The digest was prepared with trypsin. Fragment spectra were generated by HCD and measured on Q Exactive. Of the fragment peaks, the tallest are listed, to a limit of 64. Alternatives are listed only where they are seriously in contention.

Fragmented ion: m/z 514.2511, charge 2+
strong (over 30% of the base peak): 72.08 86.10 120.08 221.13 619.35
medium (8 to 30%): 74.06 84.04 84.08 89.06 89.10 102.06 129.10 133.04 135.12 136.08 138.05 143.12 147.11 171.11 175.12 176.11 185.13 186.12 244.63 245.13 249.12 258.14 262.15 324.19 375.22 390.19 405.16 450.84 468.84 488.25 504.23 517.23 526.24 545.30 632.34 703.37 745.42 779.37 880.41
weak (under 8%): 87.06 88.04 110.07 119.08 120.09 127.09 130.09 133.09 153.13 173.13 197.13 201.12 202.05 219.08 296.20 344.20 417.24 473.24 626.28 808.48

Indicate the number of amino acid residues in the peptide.
Its length is 8 residues.

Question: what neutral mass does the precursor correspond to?
M = (m/z − 1.00728) × 2 = 1026.488 Da.

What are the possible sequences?
1. FTC(cam)PFVEK (99%)

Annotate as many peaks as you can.
72.08 imm V, 74.06 imm T, 84.04 imm E-H2O, 84.08 imm K-NH3, 102.06 imm E, 120.08 imm F, 129.10 y1-H2O, 130.09 y1-NH3, 133.04 imm C(cam), 147.11 y1, 221.13 a2, 249.12 b2, 258.14 y2-H2O, 344.20 internal PFV, 375.22 y3, 390.19 y6^2, 405.16 internal C(cam)PF, 473.24 internal PFVE, 504.23 internal C(cam)PFV, 619.35 y5, 779.37 y6, 880.41 y7